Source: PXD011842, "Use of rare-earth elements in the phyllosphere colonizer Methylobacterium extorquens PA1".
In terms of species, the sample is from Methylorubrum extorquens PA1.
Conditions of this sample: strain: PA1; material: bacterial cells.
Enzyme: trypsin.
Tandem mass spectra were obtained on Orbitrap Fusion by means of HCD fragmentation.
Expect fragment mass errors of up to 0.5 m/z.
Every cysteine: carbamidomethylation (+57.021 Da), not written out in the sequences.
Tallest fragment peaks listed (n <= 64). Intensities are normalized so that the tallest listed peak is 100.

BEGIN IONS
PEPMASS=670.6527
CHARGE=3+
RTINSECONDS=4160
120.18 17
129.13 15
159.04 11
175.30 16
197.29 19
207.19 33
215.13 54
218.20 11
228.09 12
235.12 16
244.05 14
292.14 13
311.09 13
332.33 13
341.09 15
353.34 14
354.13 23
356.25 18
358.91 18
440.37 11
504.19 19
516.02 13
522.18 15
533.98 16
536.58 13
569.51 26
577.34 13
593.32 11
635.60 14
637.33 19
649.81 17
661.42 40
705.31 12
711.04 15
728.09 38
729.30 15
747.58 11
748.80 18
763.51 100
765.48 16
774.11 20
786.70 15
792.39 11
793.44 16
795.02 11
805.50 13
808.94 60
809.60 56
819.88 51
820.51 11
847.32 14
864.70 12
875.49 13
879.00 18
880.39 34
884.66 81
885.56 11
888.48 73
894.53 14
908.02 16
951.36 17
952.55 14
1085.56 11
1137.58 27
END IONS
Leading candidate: QVFIGCPASVADQDAFER - 0.99
Mods: only the fixed ones | Precursor mass error: +2.5 ppm | Bonds covered: 9 of 17 | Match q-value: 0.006 | Precursor neutral mass: 2008.936 Da
Fragment assignments:
y15-H2O++ 809.60
y7 880.39
y10 1137.58
y10++ 569.51
y4-H2O 504.19
y5 637.33
y8 951.36
imm F 120.18
y6 765.48
y1 175.30
y4 522.18
b2 228.09
b6 705.31